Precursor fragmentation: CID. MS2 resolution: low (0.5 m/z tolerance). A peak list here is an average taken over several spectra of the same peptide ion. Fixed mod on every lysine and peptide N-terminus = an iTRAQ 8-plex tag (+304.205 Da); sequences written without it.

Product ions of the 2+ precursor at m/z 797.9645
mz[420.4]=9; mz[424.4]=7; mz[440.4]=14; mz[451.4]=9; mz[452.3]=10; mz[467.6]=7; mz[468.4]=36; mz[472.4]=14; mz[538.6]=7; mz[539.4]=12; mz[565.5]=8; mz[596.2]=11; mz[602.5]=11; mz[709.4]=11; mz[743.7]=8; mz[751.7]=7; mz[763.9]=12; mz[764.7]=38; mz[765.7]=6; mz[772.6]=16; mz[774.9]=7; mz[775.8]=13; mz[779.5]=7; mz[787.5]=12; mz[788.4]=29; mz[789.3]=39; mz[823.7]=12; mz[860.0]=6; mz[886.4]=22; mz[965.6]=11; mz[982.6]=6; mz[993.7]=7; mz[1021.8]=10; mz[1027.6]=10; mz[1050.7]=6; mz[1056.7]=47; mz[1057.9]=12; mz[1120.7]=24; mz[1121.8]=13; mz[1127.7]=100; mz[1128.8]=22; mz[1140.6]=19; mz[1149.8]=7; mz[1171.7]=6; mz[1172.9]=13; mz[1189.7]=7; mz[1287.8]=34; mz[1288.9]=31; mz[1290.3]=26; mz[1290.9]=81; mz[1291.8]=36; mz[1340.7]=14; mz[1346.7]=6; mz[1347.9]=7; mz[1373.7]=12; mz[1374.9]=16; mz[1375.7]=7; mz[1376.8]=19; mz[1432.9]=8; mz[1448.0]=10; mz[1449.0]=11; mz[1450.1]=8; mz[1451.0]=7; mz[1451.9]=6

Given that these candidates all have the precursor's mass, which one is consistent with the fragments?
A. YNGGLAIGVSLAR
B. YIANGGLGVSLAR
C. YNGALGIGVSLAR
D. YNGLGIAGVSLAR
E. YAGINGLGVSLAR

It's E: YAGINGLGVSLAR. The number of matched b and y ions is 6 for A, 9 for B, 8 for C, 6 for D and 13 for E.

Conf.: very strong, 99%
Annotation: [(602.5, "y6"), (772.6, "y8 +GL"), (1056.7, "y11 +GIN"), (1127.7, "y12 +A"), (468.4, "b1 +Y"), (539.4, "b2 +A"), (709.4, "b4 +GI"), (823.7, "b5 +N"), (993.7, "b7 +GL"), (1050.7, "b8 +G"), (1149.8, "b9 +V"), (982.6, "y10-NH3"), (440.4, "a1"), (965.6, "a7"), (789.3, "parent-H2O²⁺"), (1057.9, "y11+i"), (1128.8, "y12+i")]